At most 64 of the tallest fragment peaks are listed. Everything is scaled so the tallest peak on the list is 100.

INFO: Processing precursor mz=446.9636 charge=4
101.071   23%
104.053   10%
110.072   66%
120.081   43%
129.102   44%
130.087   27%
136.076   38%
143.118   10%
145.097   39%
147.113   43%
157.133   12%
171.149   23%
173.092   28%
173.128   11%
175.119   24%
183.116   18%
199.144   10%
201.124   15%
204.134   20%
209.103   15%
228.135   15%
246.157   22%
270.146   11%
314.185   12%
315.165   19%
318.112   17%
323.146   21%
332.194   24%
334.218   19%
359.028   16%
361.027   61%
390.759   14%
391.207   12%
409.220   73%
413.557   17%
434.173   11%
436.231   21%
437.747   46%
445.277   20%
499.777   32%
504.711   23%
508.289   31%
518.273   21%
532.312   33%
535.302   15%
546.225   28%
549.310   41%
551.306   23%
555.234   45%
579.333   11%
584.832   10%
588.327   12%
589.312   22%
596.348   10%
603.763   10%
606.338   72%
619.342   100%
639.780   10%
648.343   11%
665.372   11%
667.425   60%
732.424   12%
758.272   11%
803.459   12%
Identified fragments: 175.119 [y(1) +R], 246.157 [y(2) +A], 409.220 [y(3) +Y], 508.289 [y(4) +V], 579.333 [y(5) +A], 758.272 [b(7)], 504.711 [b(9)²⁺ +HL], 555.234 [b(10)²⁺ +T], 603.763 [b(11)²⁺ +P], 391.207 [y(3)-H2O], 546.225 [b(10)-H2O²⁺], 270.146 [int. TPA], 104.053 [M immonium], 110.072 [H immonium], 136.076 [Y immonium]
What it could be:
1) HNNCMASHLTPAVYAR - secure, 99%
PTMs: none; Molecular formula: C75H117N25O22S2; Error: +0.4 ppm; Intensity explained: 25%; Bond coverage: 8 of 15; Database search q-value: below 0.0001; Neutral mass: 1783.825 Da; Stretches of unproven order: H1-S7, H8-L9
Looks chimeric with: QGHIVAISSIQGK, 3+, precursor 446.59. Ions: 147.113 [y(1)], 204.134 [y(2)], 323.146 [b(3)], 332.194 [y(3)], 436.231 [b(4)], 445.277 [y(4)], 532.312 [y(5)], 535.302 [b(5)], 606.338 [b(6)], 619.342 [y(6)], 732.424 [y(7)], 803.459 [y(8)]

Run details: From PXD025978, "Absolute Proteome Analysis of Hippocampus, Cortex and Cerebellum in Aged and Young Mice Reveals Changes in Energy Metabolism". The sample material stems from Mus musculus. Digestion was done with trypsin. Run on Q Exactive HF, fragmented with HCD.